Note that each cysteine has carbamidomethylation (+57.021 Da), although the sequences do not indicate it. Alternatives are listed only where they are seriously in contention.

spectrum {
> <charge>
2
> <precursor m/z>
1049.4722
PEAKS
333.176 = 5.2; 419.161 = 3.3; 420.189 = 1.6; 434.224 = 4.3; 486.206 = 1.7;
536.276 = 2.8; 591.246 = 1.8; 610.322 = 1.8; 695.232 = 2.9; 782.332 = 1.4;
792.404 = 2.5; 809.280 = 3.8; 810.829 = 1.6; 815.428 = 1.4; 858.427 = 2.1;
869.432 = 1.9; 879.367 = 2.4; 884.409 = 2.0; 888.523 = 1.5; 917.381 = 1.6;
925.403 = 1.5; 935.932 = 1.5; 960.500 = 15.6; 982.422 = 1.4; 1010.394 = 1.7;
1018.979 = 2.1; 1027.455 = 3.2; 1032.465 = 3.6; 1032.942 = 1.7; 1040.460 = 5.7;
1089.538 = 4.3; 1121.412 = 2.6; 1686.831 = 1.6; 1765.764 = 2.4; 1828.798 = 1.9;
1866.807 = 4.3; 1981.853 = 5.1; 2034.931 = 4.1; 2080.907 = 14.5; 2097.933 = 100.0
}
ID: DGVM(+15.99)EM(+15.99)NSIEPAKETTTNV, 0.99
Chemical formula: C84H140N22O36S2
Monoisotopic mass: 2096.9242 Da
Mass error: +2.7 ppm
Share of listed intensity explained: 72%
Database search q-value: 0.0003
Protein's organism: Homo sapiens
Observed mass: 2096.930 Da
Order taken from the database: D1-M4, E5-M6, S8-I9, P11-A12, K13-E14, N18-V19
Fragment annotation:
333.176 y3
434.224 y4
792.404 y7
960.500 y9
1089.538 y10
419.161 b4
695.232 b6
809.280 b7
782.332 b14^2+
1765.764 b16
1866.807 b17
536.276 y10-H2O^2+
1121.412 b10-NH3
925.403 b17-NH3^2+
982.422 b18-NH3^2+
1040.460 precursor-H2O^2+
2097.933 precursor

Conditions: The analysed material came from Homo sapiens. Sample conditions: strain: Caco-2; material: cells. The proteins were cleaved with trypsin. MS used: Q Exactive. The software merged each recognised isotope cluster into one peak at charge 1.